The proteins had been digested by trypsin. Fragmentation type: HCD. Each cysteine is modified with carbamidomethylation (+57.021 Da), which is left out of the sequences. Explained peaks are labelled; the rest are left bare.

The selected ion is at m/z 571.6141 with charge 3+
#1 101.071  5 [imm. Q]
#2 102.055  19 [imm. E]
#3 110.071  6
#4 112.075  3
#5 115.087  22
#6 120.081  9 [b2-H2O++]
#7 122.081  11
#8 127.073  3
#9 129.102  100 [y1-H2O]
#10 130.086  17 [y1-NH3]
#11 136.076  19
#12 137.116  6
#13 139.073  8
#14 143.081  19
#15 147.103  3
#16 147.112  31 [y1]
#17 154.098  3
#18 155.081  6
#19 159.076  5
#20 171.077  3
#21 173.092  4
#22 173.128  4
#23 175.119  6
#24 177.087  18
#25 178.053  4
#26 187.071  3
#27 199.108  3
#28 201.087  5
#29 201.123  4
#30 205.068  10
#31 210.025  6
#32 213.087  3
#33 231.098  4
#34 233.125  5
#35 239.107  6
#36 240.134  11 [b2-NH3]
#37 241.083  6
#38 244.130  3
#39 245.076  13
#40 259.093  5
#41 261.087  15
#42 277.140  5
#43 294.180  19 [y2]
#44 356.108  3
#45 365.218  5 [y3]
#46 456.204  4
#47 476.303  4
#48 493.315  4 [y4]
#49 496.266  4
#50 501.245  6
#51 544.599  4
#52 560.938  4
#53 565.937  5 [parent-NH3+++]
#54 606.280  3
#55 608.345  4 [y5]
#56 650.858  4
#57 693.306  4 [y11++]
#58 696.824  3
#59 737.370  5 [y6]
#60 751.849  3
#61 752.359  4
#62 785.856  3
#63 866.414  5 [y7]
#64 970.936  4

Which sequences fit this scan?
KQAKEM(+15.99)DEEDKAFK
Probability correct: 99%
Not ruled out: nothing close

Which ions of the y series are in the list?
y1, y2, y3, y4, y5, y6, y7 and y11.

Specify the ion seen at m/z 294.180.
Peak at m/z 294.180, assigned y2: the last 2 residues (FK), charge 1+.

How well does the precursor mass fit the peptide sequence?
The mass error is +6.9 ppm, as the calculated m/z is 571.6102.

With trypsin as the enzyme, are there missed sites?
3 altogether: after K1, K4 and K11.